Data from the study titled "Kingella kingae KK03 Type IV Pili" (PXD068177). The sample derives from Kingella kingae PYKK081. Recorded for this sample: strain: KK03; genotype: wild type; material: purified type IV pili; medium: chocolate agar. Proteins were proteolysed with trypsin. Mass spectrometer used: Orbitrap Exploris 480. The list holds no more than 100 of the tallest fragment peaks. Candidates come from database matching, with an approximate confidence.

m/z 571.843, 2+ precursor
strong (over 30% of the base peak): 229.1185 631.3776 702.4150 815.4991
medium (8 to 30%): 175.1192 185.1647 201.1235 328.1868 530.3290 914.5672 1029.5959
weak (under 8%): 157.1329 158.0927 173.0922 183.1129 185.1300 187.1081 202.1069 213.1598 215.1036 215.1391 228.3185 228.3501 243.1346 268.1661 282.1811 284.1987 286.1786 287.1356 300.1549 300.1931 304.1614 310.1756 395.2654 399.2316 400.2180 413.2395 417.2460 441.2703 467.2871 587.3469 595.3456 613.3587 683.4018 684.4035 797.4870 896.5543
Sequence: LDVLATLLER - very strong, 99%
Monoisotopic mass: 1141.6707 Da; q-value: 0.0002; Source protein: Class B acid phosphatase (aphA, A0AAX2J241); Taxon: Kingella kingae
Marked peaks: {"157.13": "LA-CO internal", "158.09": "y1-NH3", "173.09": "AT internal", "175.12": "y1", "185.13": "LA internal", "185.16": "VL-CO internal", "187.11": "DV-CO internal", "201.12": "a2", "213.16": "VL internal", "215.10": "DV internal", "215.14": "TL internal", "229.12": "b2", "243.13": "LE internal", "268.17": "LAT-H2O internal", "284.20": "VLA internal", "286.18": "LAT internal", "287.14": "y2-NH3", "300.19": "a3", "304.16": "y2", "310.18": "b3-H2O", "328.19": "b3", "399.23": "y3-H2O", "400.22": "y3-NH3", "417.25": "y3", "441.27": "b4", "530.33": "y4", "595.35": "b6-H2O", "613.36": "b6", "631.38": "y5", "684.40": "y6-H2O", "702.42": "y6", "797.49": "y7-H2O", "815.50": "y7", "896.55": "y8-H2O", "914.57": "y8", "1029.60": "y9"}